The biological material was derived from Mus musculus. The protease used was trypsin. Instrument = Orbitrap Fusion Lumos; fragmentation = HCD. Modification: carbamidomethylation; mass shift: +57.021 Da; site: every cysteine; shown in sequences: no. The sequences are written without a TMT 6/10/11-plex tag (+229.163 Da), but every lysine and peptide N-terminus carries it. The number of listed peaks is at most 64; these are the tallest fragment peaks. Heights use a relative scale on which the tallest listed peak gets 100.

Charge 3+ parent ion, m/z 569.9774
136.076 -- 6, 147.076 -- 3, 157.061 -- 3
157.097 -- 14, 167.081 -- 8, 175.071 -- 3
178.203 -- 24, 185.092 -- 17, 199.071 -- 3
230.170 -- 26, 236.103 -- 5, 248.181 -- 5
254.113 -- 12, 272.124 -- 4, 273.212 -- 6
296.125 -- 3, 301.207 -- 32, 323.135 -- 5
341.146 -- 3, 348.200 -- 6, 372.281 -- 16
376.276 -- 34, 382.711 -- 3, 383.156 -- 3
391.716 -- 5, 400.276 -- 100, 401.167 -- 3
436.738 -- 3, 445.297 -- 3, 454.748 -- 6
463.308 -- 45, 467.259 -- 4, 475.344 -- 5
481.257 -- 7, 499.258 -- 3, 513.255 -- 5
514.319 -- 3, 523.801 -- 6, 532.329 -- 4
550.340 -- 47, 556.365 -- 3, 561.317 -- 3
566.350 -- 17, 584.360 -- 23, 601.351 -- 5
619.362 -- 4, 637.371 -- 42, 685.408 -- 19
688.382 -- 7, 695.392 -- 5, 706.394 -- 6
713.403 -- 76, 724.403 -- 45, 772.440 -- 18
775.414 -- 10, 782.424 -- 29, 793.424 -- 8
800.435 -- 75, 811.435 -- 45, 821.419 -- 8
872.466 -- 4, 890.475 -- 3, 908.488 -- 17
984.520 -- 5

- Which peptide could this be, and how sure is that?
  1. AVPSESPSSSSSK, firm

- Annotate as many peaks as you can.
  147.076: SS-CO internal, 157.061: SS-H2O internal, 157.097: PS-CO internal, 167.081: PS-H2O internal, 175.071: SS internal, 185.092: PS internal, 230.170: cleaved tag, 254.113: SPS-H2O internal, 272.124: SPS internal, 273.212: a1, 301.207: b1, 372.281: a2, 376.276: y1, 400.276: b2, 401.167: PSES internal, 445.297: y2-H2O, 454.748: y7^2, 463.308: y2, 532.329: y3-H2O, 550.340: y3, 556.365: a4, 566.350: b4-H2O, 584.360: b4, 619.362: y4-H2O, 637.371: y4, 685.408: a5, 695.392: b5-H2O, 706.394: y5-H2O, 713.403: b5, 724.403: y5, 772.440: a6, 782.424: b6-H2O, 793.424: y6-H2O, 800.435: b6, 811.435: y6, 890.475: y7-H2O, 908.488: y7, 984.520: b8